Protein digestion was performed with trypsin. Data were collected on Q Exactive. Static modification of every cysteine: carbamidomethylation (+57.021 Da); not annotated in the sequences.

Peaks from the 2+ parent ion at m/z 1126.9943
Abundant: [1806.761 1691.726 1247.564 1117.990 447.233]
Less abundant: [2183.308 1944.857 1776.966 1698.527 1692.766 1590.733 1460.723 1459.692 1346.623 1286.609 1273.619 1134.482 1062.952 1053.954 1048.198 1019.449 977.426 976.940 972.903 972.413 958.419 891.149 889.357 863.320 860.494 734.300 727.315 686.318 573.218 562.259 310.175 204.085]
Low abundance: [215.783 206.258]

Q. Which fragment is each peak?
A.
310.175	y2 +YK
447.233	y3 +H
562.259	y4 +D
734.300	y6 +GD
1019.449	y8 +RE
1134.482	y9 +D
1247.564	y10 +L
1346.623	y11 +V
1459.692	y12 +L
1590.733	y13 +M
976.940	y16++ +CTT
1062.952	y18++ +GD
1691.726	b16
1806.761	b17 +D
972.413	b18++ +H
1053.954	b19++ +Y
889.357	b9-H2O
1117.990	p-H2O++

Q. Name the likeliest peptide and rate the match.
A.
* AGGDCTTMLVLDREGDDHYK, 0.99

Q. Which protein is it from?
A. SLC9A3R1 (MEDL_3036, A0A8S3PUB7), residues 266 to 285.

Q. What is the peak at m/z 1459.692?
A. m/z 1459.692 is identified as y12, representing the last 12 residues (LVLDREGDDHYK), charge 1+.

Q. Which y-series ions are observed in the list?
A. y2, y3, y4, y6, y8, y9, y10, y11, y12, y13, y16 and y18.

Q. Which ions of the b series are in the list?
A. b16, b17, b18 and b19.